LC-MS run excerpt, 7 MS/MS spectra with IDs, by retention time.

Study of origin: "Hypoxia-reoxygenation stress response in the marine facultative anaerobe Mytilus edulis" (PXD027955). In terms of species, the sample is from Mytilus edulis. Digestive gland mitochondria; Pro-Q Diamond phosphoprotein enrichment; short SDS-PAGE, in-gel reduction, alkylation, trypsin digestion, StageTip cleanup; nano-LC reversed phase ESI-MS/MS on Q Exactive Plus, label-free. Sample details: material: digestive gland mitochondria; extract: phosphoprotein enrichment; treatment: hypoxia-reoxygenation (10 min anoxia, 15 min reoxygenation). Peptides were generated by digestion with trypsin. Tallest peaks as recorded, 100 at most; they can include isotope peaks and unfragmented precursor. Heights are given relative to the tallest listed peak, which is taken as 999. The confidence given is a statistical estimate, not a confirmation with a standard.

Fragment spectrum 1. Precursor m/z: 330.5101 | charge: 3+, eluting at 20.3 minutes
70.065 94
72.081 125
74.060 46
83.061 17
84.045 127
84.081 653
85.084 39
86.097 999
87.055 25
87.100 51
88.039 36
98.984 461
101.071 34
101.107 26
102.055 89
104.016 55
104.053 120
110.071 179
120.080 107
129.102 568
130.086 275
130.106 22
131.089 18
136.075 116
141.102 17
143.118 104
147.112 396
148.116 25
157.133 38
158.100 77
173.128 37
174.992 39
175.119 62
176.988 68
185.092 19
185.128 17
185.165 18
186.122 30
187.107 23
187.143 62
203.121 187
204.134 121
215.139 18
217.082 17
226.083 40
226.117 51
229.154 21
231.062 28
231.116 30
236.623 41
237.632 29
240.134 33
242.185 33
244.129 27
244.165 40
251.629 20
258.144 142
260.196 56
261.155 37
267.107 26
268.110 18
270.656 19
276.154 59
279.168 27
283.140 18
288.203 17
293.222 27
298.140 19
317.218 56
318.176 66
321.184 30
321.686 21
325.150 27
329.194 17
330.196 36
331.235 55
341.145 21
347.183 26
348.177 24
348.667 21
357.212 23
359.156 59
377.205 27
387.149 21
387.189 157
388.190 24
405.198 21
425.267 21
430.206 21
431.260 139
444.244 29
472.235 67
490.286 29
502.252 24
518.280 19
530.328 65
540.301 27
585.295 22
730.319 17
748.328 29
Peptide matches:
- LKDDLEEK (85%)
Intensity explained: 53%
Identified fragments: 74.060 [y1++]; 84.045 [imm(E-H2O)]; 84.081 [imm(K-NH3)]; 85.084 [imm(K-NH3) iso1]; 86.097 [imm(L/I)]; 87.100 [imm(L/I) iso1]; 88.039 [imm(D)]; 101.107 [imm(K)]; 102.055 [imm(E)]; 129.102 [y1-H2O]; 130.086 [y1-NH3]; 130.106 [y1-H2O iso1]; 131.089 [y1-NH3 iso1]; 147.112 [y1]; 148.116 [y1 iso1]; 236.623 [b4++]; 242.185 [b2]; 258.144 [y2-H2O]; 276.154 [y2]; 357.212 [b3]; 359.156 [int KDD]; 387.189 [y3-H2O]; 388.190 [y3-H2O iso1]; 405.198 [y3]; 430.206 [y7-NH3++]; 444.244 [a4]; 472.235 [b4]; 518.280 [y4]; 730.319 [y6-H2O]; 748.328 [y6]

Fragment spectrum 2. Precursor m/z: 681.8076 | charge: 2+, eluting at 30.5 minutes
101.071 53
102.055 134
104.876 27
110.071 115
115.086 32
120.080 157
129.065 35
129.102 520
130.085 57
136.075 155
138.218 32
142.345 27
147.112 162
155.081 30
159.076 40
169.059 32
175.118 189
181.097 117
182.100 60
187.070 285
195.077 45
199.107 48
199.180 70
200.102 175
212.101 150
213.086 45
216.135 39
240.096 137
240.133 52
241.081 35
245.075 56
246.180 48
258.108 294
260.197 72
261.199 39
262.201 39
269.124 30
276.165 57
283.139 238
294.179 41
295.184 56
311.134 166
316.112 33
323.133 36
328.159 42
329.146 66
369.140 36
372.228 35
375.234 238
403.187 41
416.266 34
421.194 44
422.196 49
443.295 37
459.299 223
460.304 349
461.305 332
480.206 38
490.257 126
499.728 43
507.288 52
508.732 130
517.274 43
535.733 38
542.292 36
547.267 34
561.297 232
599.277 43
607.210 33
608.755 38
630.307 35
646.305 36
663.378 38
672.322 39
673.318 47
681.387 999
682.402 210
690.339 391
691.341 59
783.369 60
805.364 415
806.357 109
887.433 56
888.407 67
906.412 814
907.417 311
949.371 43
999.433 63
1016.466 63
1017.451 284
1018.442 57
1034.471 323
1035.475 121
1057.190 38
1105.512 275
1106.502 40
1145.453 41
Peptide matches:
- EGAAQTDEADVTR (99%)
Intensity explained: 49%
Identified fragments: 101.071 [imm(Q)]; 102.055 [a1]; 129.065 [int GA]; 159.076 [a2]; 169.059 [b2-H2O]; 175.118 [y1]; 187.070 [b2]; 200.102 [int AQ]; 240.096 [b3-H2O]; 245.075 [int DE]; 258.108 [b3]; 276.165 [y2]; 311.134 [b4-H2O]; 316.112 [int DEA]; 328.159 [int GAAQ]; 329.146 [b4]; 375.234 [y3]; 403.187 [y7++]; 490.257 [y4]; 508.732 [y9-H2O++]; 561.297 [y5]; 672.322 [y6-H2O]; 673.318 [y6-NH3]; 690.339 [y6]; 691.341 [y6 iso1]; 805.364 [y7]; 888.407 [y8-H2O]; 906.412 [y8]; 907.417 [y8 iso1]; 1016.466 [y9-H2O]; 1017.451 [y9-NH3]; 1034.471 [y9]; 1035.475 [y9 iso1]; 1105.512 [y10]

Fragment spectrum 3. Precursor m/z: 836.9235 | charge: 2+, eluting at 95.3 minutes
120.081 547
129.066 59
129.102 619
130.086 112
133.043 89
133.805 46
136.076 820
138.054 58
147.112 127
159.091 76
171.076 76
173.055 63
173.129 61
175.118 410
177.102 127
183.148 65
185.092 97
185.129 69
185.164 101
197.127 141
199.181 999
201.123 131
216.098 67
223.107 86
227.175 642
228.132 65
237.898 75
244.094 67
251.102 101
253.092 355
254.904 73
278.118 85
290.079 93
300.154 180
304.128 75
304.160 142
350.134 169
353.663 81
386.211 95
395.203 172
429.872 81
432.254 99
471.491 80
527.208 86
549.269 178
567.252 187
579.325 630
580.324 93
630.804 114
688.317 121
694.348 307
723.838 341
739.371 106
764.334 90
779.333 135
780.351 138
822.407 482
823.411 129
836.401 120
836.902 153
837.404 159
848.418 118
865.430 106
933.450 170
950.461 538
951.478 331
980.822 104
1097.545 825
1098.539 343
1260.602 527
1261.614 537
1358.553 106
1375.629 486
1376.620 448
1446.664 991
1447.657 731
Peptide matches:
- ILADYFQQDFKER (99%)
Intensity explained: 70%
Identified fragments: 120.081 [imm(F)]; 136.076 [imm(Y)]; 175.118 [y1]; 185.129 [int LA]; 199.181 [a2]; 216.098 [int QD-CO]; 227.175 [b2]; 244.094 [int QD]; 300.154 [int LAD]; 304.160 [y2]; 350.134 [int ADY]; 432.254 [y3]; 549.269 [y8++]; 567.252 [int YFQQ]; 579.325 [y4]; 580.324 [y4 iso1]; 630.804 [y9++]; 688.317 [y10++]; 694.348 [y5]; 723.838 [y11++]; 822.407 [y6]; 823.411 [y6 iso1]; 933.450 [y7-NH3]; 950.461 [y7]; 1097.545 [y8]; 1098.539 [y8 iso1]; 1260.602 [y9]; 1261.614 [y9 iso1]; 1375.629 [y10]; 1376.620 [y10 iso1]; 1446.664 [y11]; 1447.657 [y11 iso1]

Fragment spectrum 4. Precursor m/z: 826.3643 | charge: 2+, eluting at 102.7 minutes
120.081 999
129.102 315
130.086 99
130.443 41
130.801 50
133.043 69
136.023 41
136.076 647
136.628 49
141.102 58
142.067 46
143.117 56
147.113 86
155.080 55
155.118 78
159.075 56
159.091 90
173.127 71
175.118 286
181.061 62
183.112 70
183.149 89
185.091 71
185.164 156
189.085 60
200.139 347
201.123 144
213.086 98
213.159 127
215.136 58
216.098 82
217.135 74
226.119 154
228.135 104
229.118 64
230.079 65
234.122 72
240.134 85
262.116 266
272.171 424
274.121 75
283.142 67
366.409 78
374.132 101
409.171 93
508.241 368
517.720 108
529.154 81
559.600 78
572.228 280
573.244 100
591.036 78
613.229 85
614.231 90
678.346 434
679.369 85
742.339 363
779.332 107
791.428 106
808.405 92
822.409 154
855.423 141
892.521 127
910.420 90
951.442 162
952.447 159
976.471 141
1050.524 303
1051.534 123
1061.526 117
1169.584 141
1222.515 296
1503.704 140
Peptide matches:
- FNEDGSFIGIYM(ox)DK (90%)
Intensity explained: 33%
Identified fragments: 120.081 [imm(F)]; 129.102 [y1-H2O]; 130.086 [y1-NH3]; 136.076 [imm(Y)]; 147.113 [y1]; 234.122 [a2]; 262.116 [b2]; 374.132 [b3-NH3]; 409.171 [y3]; 572.228 [y4]; 742.339 [y6]; 791.428 [y7-CH4SO]; 855.423 [y7]

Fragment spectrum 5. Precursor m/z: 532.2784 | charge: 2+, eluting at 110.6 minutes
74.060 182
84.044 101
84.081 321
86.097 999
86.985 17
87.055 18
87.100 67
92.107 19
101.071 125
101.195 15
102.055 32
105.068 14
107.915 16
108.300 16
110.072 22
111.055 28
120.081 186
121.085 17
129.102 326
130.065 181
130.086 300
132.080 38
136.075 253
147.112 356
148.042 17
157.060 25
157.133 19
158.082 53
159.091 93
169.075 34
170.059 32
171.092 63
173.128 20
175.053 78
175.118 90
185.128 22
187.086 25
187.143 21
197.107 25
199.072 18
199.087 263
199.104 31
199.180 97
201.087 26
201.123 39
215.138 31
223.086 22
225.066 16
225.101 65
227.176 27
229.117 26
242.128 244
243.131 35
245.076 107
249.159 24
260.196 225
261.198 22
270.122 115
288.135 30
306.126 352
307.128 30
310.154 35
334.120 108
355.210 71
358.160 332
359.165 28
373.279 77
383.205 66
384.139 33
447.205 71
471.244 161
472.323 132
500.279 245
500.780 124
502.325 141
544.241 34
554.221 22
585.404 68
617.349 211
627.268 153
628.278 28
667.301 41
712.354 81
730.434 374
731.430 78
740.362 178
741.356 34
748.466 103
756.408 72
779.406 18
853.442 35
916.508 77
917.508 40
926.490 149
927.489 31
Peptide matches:
- M(ox)WIDELIK (99%)
Intensity explained: 59%
Identified fragments: 84.044 [imm(E-H2O)]; 84.081 [imm(K-NH3)]; 86.097 [imm(L/I)]; 87.100 [imm(L/I) iso1]; 102.055 [imm(E)]; 129.102 [y1-H2O]; 130.086 [y1-NH3]; 147.112 [y1]; 159.091 [imm(W)]; 260.196 [y2]; 261.198 [y2 iso1]; 270.122 [b2-CH4SO]; 306.126 [a2]; 307.128 [a2 iso1]; 334.120 [b2]; 358.160 [int IDE]; 359.165 [int IDE iso1]; 373.279 [y3]; 383.205 [b3-CH4SO]; 447.205 [b3]; 471.244 [int IDEL]; 500.279 [precursor-CH4SO++]; 500.780 [precursor-CH4SO++ iso1]; 502.325 [y4]; 544.241 [int WIDE]; 617.349 [y5]; 730.434 [y6]; 740.362 [b6-CH4SO]; 853.442 [b7-CH4SO]; 916.508 [y7]; 917.508 [y7 iso1]

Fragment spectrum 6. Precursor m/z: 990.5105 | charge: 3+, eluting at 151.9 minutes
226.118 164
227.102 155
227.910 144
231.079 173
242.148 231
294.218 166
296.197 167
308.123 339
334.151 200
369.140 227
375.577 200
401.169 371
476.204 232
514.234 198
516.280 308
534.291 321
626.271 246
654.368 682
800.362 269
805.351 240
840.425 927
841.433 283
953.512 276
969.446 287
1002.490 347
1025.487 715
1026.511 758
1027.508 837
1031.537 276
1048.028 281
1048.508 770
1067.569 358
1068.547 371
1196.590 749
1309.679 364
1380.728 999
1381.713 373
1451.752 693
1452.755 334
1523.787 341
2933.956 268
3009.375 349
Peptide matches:
- LISYGLLDPSTDTAAAAIENIADAVTHAR (90%)
Intensity explained: 44%
Identified fragments: 296.197 [b3-H2O]; 308.123 [int SYG]; 516.280 [b5-H2O]; 534.291 [b5]; 654.368 [y6]; 840.425 [y8]; 841.433 [y8 iso1]; 953.512 [y9]; 1048.028 [y21++]; 1067.569 [y10]; 1196.590 [y11]; 1309.679 [y12]; 1380.728 [y13]; 1451.752 [y14]; 1452.755 [y14 iso1]

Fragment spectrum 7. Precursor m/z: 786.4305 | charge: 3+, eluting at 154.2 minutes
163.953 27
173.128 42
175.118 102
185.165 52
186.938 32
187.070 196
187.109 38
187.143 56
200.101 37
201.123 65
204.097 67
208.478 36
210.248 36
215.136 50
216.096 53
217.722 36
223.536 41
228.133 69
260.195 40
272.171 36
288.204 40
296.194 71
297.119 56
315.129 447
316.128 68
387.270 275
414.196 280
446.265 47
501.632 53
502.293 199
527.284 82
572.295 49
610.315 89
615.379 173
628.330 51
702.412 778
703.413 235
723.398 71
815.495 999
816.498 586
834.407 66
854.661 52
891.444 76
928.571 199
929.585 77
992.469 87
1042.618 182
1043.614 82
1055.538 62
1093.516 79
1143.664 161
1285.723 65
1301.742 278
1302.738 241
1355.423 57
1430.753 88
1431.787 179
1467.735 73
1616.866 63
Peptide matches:
- DAQVLTIWEGTTNILSLDVLR (99%)
Intensity explained: 80%
Identified fragments: 173.128 [int LS-CO]; 175.118 [y1]; 187.070 [b2]; 187.143 [int LT-CO]; 200.101 [int AQ]; 201.123 [int LS]; 215.136 [int LT]; 216.096 [int TN]; 228.133 [int QV]; 288.204 [y2]; 297.119 [b3-H2O]; 315.129 [b3]; 316.128 [int WE]; 387.270 [y3]; 414.196 [b4]; 502.293 [y4]; 527.284 [b5]; 610.315 [b6-H2O]; 615.379 [y5]; 628.330 [b6]; 702.412 [y6]; 703.413 [y6 iso1]; 723.398 [b7-H2O]; 815.495 [y7]; 816.498 [y7 iso1]; 928.571 [y8]; 1042.618 [y9]; 1043.614 [y9 iso1]; 1143.664 [y10]; 1301.742 [y12]; 1302.738 [y12 iso1]; 1616.866 [y14]